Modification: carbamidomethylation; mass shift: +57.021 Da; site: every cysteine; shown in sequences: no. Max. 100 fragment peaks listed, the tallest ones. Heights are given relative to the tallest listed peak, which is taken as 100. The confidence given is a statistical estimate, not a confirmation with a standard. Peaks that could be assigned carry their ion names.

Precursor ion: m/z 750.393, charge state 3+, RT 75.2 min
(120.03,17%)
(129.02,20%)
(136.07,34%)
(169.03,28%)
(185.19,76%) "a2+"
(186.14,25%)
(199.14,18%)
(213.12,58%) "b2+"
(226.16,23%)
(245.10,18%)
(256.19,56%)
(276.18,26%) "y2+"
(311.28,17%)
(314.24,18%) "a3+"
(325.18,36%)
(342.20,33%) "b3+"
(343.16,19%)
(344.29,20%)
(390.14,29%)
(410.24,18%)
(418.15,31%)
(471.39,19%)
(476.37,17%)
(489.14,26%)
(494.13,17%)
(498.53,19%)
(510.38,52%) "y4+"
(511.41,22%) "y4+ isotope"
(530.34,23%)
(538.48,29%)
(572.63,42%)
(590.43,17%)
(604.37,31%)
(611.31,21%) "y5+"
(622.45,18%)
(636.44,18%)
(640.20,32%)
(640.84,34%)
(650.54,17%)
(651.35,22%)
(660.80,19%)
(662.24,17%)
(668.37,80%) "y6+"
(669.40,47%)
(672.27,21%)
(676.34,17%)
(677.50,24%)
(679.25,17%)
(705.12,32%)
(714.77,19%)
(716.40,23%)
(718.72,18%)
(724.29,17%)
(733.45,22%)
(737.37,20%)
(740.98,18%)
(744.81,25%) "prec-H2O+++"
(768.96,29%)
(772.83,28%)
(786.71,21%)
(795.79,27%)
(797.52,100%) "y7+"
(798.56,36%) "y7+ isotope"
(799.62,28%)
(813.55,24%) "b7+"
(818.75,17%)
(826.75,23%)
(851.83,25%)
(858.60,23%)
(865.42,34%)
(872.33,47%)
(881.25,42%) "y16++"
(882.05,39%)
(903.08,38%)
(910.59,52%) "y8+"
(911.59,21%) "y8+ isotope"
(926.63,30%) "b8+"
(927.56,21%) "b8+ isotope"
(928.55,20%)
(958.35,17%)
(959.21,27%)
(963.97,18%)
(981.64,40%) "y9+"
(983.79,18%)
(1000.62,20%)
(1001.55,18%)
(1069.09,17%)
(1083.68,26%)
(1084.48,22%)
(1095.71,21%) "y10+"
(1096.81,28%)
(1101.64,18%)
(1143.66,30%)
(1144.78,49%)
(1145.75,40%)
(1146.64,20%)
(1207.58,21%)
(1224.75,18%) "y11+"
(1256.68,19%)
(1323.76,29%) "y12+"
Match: VLEM[+15.9949]PNLLVENALEGTPHTR
Confidence: confident, 99%
Modifications: oxidation on M4
Molecular formula: C97H161N27O32S
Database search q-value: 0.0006
Precursor neutral mass: 2248.157 Da

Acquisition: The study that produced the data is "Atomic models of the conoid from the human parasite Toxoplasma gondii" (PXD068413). The biological material was derived from Toxoplasma gondii. Enzyme: trypsin. Instrument for these spectra: Orbitrap Eclipse. Fragments were measured at unit resolution, so match them within 0.5 m/z.